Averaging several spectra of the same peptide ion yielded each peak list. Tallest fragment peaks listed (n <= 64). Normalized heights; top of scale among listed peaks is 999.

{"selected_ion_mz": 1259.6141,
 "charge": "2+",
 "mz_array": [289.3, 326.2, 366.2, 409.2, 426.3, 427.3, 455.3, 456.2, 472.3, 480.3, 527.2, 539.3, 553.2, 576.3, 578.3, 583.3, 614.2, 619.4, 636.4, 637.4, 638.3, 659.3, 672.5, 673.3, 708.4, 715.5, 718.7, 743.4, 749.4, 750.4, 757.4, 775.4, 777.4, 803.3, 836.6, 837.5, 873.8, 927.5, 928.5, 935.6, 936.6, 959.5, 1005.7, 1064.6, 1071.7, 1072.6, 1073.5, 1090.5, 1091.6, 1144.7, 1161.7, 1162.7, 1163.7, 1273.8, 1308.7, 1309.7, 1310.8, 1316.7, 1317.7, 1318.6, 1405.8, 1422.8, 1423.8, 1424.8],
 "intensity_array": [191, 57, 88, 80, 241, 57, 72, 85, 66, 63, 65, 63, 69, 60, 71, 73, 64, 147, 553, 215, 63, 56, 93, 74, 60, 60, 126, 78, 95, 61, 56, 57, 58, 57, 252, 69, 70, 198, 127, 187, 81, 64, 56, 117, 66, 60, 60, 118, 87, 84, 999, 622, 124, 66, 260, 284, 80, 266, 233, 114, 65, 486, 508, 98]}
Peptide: YSDN[Deamidated]GSTLSAVNFPEVSLPLHGGR
Assignment confidence: 0.75
Next best: YSDNGSTLSAVN[Deamidated]FPEVSLPLHGGR, 0.25
These differ only in where the modification sits.
Protein match: D-3-phosphoglycerate dehydrogenase (serA, P0A9T0)
Taxon: Escherichia coli
Ions assigned, taking the likeliest candidate:
289.3 → y3
366.2 → b3
409.2 → y4-NH3
426.3 → y4
427.3 → y4 13C
539.3 → y5
619.4 → y6-NH3
636.4 → y6
637.4 → y6 13C
708.4 → b7-H2O
749.4 → y7
836.6 → y8
837.5 → y8 13C
935.6 → y9
936.6 → y9 13C
1064.6 → y10
1144.7 → y11-NH3
1161.7 → y11
1162.7 → y11 13C
1308.7 → y12
1405.8 → y13-NH3
1422.8 → y13
1423.8 → y13 13C

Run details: The sample originates from Escherichia coli. The method of fragmentation was HCD. Fragment tolerance: 0.5 m/z.